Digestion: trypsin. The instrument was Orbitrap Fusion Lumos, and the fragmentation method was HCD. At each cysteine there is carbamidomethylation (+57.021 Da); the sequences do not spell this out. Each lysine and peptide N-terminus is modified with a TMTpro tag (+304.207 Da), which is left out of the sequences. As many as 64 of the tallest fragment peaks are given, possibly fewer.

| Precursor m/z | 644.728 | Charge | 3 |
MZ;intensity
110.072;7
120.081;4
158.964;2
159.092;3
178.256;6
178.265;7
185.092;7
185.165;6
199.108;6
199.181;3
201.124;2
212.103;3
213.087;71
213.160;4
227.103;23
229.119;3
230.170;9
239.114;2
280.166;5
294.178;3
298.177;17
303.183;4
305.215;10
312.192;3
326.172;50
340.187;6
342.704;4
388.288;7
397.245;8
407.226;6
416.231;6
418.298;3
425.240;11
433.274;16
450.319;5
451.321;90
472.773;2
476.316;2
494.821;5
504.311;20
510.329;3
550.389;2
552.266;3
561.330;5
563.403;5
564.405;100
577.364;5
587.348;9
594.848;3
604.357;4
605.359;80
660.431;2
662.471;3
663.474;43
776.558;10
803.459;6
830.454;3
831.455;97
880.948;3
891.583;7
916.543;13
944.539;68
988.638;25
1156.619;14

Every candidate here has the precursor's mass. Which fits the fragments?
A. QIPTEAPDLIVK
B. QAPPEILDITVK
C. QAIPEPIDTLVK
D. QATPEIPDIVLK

D.

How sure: confident
Fragment assignments: 451.321: y1 | 564.405: y2 | 663.474: y3 | 776.558: y4 | 891.583: y5 | 988.638: y6 | 494.821: y6^2 | 433.274: b1 | 504.311: b2 | 605.359: b3 | 831.455: b5 | 944.539: b6 | 1156.619: b8 | 587.348: b3-H2O | 476.316: a2 | 577.364: a3 | 803.459: a5 | 916.543: a6 | 185.092: internal PD-CO | 185.165: internal IV-CO | 199.108: internal TP | 201.124: internal DI-CO | 213.087: internal PD | 213.160: internal IV | 227.103: internal PE | 229.119: internal DI | 326.172: internal IPD | 340.187: internal PEI | 425.240: internal PDIV | 552.266: internal PEIPD | 305.215: cleaved tag